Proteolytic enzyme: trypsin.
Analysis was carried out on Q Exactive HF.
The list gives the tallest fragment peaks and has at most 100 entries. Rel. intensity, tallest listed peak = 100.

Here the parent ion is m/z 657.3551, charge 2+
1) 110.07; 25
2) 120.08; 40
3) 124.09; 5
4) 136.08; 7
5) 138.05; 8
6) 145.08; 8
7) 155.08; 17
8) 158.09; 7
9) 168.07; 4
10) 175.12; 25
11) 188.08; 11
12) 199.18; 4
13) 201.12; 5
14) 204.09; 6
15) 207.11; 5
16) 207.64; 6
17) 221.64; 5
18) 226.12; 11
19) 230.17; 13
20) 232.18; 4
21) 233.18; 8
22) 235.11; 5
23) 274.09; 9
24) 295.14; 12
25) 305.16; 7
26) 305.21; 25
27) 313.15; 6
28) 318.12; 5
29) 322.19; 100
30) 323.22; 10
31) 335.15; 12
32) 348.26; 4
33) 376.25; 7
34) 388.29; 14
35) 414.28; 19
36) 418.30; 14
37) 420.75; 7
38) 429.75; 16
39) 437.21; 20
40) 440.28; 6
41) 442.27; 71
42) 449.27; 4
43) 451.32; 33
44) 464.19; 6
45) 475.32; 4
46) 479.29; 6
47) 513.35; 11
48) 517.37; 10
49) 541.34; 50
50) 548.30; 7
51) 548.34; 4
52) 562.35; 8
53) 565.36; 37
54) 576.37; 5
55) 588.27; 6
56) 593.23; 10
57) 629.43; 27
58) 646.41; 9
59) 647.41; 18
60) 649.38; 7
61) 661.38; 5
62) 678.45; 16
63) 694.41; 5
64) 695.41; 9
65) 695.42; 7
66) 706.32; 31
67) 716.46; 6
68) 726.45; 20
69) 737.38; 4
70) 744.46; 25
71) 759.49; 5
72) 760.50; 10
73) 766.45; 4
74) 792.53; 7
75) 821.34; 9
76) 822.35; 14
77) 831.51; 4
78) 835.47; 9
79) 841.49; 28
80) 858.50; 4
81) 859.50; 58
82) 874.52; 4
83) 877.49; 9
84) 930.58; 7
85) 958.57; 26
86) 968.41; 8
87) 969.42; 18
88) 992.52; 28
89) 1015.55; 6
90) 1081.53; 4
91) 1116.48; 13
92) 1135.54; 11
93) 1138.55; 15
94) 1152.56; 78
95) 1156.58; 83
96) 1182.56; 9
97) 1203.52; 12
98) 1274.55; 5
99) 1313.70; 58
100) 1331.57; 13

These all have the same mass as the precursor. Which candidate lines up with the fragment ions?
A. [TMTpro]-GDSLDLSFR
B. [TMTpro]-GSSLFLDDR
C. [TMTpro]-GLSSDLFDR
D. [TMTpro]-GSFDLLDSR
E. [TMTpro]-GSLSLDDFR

E, peptide [TMTpro]-GSLSLDDFR. Number of matched b and y ions: 3 for A, 3 for B, 6 for C, 2 for D and 8 for E.

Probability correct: 99%
Explained peaks:
mz,ion
322.19,y(2)
1313.70,p
120.08,immonium F
992.52,b(7)
744.46,b(5)-H2O
305.21,intact tag
175.12,y(1)
437.21,y(3)
877.49,b(6)
562.35,b(3)
305.16,y(2)-NH3
158.09,y(1)-NH3
649.38,b(4)
449.27,b(2)